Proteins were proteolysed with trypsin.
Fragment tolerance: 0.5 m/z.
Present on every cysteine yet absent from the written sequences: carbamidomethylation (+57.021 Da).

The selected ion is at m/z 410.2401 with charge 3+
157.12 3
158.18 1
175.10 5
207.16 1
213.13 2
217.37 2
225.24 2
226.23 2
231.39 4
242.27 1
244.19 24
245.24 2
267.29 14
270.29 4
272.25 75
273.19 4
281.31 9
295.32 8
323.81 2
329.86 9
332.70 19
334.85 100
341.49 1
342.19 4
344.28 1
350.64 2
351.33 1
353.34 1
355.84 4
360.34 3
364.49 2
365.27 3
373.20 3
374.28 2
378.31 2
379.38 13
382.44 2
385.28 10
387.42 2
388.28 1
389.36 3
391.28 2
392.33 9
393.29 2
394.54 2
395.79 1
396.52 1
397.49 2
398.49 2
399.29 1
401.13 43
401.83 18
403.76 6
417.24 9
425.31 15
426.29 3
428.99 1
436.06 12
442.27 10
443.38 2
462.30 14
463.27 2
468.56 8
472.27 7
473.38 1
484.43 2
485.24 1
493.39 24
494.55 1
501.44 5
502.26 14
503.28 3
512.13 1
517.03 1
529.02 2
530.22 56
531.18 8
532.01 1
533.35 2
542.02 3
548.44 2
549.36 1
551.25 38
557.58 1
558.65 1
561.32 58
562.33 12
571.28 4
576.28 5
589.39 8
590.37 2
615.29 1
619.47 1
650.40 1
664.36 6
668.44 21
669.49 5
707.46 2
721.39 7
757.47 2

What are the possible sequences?
- NHLPVPVIDPK	99%

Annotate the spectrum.
y(2) at 244.19, y(4) at 472.27, y(5) at 571.28, y(6) at 668.44, y(6)++ at 334.85, b(3) at 365.27, b(4) at 462.30, b(5) at 561.32, b(5)++ at 281.31, b(6)++ at 329.86, b(7)++ at 379.38, b(8)++ at 436.06, b(9)++ at 493.39, b(10)++ at 542.02, b(5)-H2O++ at 272.25, b(4) M+1 at 463.27, y(4) M+1 at 473.38, b(5) M+1 at 562.33, y(6) M+1 at 669.49

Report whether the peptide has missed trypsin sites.
Missed sites: 0.

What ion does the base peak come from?
m/z 334.85: y(6)++, the last 6 residues (PVIDPK), charge 2+.